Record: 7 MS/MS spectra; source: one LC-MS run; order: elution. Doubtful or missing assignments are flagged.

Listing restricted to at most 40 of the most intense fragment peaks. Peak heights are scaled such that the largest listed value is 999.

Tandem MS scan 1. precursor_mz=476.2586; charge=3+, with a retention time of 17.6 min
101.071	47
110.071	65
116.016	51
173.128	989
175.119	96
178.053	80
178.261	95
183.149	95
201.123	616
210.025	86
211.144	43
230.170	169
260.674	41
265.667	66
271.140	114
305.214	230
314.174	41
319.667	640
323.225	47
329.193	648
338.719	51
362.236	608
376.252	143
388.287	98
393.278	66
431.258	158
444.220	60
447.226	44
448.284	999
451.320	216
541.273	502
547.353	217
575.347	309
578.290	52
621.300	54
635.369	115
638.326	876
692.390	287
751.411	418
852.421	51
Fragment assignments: y(1) = 451.320, y(2)++ = 260.674, y(3) = 635.369, y(4) = 692.390, y(5) = 852.421, b(1) = 362.236, b(3) = 575.347, a(2) = 448.284, a(3) = 547.353, cleaved tag = 305.214
Peptide: (+304.21)-GNVC(+57.02)GDS(-18.01)K(+304.21) [0.50]; or (+304.21)-GNVC(+57.02)GD(-18.01)SK(+304.21) [0.35]

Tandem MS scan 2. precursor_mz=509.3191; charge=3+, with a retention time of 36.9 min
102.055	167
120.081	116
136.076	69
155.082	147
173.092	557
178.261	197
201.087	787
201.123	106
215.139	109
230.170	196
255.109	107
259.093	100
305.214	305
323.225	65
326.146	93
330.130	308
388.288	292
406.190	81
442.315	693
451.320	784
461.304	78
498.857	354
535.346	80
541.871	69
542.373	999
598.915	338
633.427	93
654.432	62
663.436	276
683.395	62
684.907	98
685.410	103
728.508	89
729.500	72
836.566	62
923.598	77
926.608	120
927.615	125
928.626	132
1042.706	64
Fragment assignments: y(1) = 451.320, y(2)++ = 442.315, y(3)++ = 498.857, y(4)++ = 542.373, y(5)++ = 598.915, y(6)++ = 663.436, b(2) = 201.087, b(3) = 330.130, y(6)-H2O++ = 654.432, a(2) = 173.092, internal LS = 201.123, internal EE = 259.093, internal SLK(+304.21) = 633.427, immonium E = 102.055, cleaved tag = 305.214
Peptide: AEELSLK(+304.21)K(+304.21) [0.99]

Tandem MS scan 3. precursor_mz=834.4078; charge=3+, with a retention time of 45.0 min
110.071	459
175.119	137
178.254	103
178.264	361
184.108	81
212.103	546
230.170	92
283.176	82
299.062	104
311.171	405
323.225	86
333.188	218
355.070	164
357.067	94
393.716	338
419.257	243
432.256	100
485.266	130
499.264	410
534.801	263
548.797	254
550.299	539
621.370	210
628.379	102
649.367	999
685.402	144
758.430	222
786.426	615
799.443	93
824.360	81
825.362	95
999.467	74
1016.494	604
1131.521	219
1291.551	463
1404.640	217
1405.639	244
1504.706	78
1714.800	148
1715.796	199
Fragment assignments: y(1) = 175.119, y(3) = 333.188, y(4) = 432.256, y(6) = 628.379, y(7) = 685.402, y(8) = 799.443, y(10) = 1016.494, y(11) = 1131.521, y(12) = 1291.551, y(13) = 1404.640, y(16) = 1714.800, b(1) = 419.257, b(2) = 550.299, b(3) = 649.367, b(4) = 786.426, b(4)++ = 393.716, b(6)++ = 499.264, b(7)++ = 548.797, y(10)-NH3 = 999.467, a(3) = 621.370, a(4) = 758.430, internal PN-CO = 184.108, internal PN = 212.103, internal PNV = 311.171, immonium H = 110.071, y(13) isotope = 1405.639, y(16) isotope = 1715.796
Peptide: (+304.21)-NMVHPNVIC(+57.02)DGC(+57.02)NGPVVGTR isolated at M+1 [0.85]

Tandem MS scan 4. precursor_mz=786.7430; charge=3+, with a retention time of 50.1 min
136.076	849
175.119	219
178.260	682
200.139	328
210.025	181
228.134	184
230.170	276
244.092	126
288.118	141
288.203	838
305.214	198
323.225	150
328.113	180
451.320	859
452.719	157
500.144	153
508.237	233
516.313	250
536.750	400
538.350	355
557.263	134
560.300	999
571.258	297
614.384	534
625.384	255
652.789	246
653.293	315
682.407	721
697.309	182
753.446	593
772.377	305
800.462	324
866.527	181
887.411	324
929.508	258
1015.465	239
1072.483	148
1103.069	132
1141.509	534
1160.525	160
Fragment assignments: y(1) = 451.320, y(2) = 538.350, y(3) = 625.384, y(4) = 682.407, y(5) = 753.446, y(6) = 866.527, b(3) = 560.300, b(5) = 772.377, b(6) = 887.411, b(7) = 1015.465, b(8) = 1072.483, b(9)-H2O = 1141.509, internal DQ = 244.092, internal PDD = 328.113, immonium Y = 136.076, cleaved tag = 305.214
Peptide: (+304.21)-D(-18.01)ASPDDQGSYAVIAGSSK(+304.21) [0.55]; or (+304.21)-DAS(-18.01)PDDQGSYAVIAGSSK(+304.21) [0.30]

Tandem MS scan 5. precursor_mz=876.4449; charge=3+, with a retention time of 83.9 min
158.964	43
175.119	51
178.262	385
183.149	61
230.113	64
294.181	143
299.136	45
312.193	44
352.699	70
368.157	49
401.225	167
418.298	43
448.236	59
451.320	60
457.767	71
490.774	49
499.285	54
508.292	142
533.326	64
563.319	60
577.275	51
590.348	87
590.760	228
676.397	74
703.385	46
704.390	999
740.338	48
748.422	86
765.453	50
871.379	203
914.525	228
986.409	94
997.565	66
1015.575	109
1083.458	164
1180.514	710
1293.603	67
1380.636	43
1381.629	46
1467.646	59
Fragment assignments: y(1) = 175.119, y(3) = 448.236, y(4) = 577.275, y(5) = 740.338, y(6) = 871.379, y(7) = 986.409, y(8) = 1083.458, b(1) = 418.298, b(2) = 533.326, b(3) = 590.348, b(4) = 704.390, b(6) = 914.525, b(7) = 1015.575, b(7)-H2O = 997.565, a(4) = 676.397, internal TQ = 230.113, internal PLT-H2O = 294.181, internal PLT = 312.193
Peptide: (+304.21)-LDGNPLTQSSLP(+15.99)PDMYEC(+57.02)LR isolated at M+1 [0.85]

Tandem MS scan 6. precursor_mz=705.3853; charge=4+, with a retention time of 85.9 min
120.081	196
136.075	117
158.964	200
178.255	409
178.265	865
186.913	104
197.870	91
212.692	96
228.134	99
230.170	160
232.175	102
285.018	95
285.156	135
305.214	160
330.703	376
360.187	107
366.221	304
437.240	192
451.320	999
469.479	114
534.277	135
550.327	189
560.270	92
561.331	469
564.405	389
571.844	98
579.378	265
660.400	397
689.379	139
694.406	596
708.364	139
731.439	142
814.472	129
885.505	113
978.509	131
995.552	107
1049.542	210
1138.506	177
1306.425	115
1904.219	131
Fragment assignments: y(1) = 451.320, y(3) = 579.378, y(4) = 694.406, b(3) = 561.331, b(4) = 660.400, b(5) = 731.439, b(7) = 978.509, b(8) = 1049.542, internal GQV = 285.156, internal PPEI = 437.240, cleaved tag = 305.214
Peptide: (+304.21)-AGQVASC(+57.02)AQPPEIPNGEIN(+0.98)GAK(+304.21) isolated at M+1 [0.85]

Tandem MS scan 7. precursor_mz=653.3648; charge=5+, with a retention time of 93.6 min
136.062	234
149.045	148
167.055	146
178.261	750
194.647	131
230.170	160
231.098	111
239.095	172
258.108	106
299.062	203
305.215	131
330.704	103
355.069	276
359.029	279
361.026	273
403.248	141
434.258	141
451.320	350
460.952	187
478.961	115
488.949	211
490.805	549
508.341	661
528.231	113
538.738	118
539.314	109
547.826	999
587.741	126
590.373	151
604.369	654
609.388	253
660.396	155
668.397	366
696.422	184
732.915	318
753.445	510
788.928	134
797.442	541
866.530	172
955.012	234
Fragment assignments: y(1) = 451.320, y(2) = 508.341, b(1) = 434.258, b(3)++ = 490.805, b(4)++ = 547.826, b(5)++ = 604.369, b(6)++ = 668.397, b(7)++ = 732.915, b(8)++ = 797.442, b(11)++ = 955.012, b(4)-NH3++ = 539.314, b(8)-NH3++ = 788.928, internal QE = 258.108, cleaved tag = 305.215
Peptide: (+304.21)-ENK(+304.21)NLQEEISDLTDQVSLSGK(+304.21) isolated at M+3 [0.98]

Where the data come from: Sample origin: Mus musculus. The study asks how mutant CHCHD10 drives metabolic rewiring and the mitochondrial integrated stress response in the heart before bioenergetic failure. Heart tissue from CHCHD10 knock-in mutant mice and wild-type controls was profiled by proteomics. Experimental condition: material: heart. Enzyme used for proteolysis: trypsin. Fragmentation was carried out by HCD, with Orbitrap Fusion Lumos as the instrument.